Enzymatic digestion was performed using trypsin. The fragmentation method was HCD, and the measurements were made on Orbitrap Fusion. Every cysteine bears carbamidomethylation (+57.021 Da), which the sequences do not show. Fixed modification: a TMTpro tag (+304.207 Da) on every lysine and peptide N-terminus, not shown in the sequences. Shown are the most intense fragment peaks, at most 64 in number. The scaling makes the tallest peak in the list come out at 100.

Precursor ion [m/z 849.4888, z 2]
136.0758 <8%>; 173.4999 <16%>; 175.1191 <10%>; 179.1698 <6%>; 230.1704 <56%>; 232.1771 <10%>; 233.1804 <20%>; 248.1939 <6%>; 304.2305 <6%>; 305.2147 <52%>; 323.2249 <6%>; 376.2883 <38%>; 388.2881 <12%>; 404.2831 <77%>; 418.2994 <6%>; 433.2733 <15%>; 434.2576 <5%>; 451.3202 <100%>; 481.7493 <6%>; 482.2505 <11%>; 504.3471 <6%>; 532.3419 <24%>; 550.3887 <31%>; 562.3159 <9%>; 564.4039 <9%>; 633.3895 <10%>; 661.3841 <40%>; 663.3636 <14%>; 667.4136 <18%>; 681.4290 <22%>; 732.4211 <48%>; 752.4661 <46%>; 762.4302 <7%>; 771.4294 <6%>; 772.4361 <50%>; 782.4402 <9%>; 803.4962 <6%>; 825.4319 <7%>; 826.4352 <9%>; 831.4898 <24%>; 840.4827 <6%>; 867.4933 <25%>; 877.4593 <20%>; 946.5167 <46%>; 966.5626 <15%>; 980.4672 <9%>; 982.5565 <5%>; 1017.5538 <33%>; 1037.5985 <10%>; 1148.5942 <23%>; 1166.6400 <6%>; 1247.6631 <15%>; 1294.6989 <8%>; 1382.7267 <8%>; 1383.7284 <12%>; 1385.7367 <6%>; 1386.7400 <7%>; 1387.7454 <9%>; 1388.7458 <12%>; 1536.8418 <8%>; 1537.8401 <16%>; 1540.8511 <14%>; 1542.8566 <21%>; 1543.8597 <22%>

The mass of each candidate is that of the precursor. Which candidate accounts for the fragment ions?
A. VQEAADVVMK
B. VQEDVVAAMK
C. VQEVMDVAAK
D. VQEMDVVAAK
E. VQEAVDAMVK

E
Ion matches (b and y): 12 for A, 8 for B, 8 for C, 8 for D and 18 for E.

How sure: 0.99
Interpreted peaks: y1 451.3202 | y2 550.3887 | y3 681.4290 | y4 752.4661 | y5 867.4933 | y6 966.5626 | y7 1037.5985 | y8 1166.6400 | y9 1294.6989 | b1 404.2831 | b2 532.3419 | b3 661.3841 | b4 732.4211 | b5 831.4898 | b6 946.5167 | b7 1017.5538 | b8 1148.5942 | b9 1247.6631 | a1 376.2883 | a2 504.3471 | a3 633.3895 | a5 803.4962 | parent-H2O^2 840.4827 | intact tag 305.2147